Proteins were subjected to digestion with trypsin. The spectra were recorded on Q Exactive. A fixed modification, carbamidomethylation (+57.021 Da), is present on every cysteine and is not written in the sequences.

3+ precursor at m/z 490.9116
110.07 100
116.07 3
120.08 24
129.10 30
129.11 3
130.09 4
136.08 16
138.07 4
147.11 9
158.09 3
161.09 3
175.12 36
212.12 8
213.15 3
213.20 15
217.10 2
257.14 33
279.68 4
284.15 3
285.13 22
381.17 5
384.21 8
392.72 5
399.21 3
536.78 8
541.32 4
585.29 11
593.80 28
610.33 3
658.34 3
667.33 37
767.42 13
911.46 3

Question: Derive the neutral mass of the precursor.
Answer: The neutral mass is 1469.713 Da, from (m/z − 1.00728) × 3.

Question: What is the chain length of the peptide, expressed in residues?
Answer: Its length is 13 residues.

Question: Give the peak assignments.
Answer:
110.07	imm. H
667.33	y(12)^2+
175.12	y(1)
257.14	a(2)
593.80	y(11)^2+
120.08	imm. F
285.13	b(2)
767.42	y(6)-NH3
585.29	y(11)-NH3^2+
384.21	y(6)-NH3^2+
536.78	y(10)^2+
381.17	b(3)-H2O
392.72	y(6)^2+
279.68	y(4)^2+
541.32	y(4)-NH3
911.46	y(8)-NH3
129.11	imm. R
158.09	y(1)-NH3

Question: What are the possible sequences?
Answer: HFNGSGSPENIRR, probability 99%

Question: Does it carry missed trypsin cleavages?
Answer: The number of missed sites is 1: after R12.

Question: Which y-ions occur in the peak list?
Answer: y1, y4, y6, y10, y11 and y12.

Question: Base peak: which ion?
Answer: The peak at m/z 110.07 comes from imm. H, that is, the immonium ion of histidine.

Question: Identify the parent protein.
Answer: Poly [ADP-ribose] polymerase 12 (DPMN_076555, A0A9D4BQM2), residues 495 to 507; number of other genes with the same peptide: 1.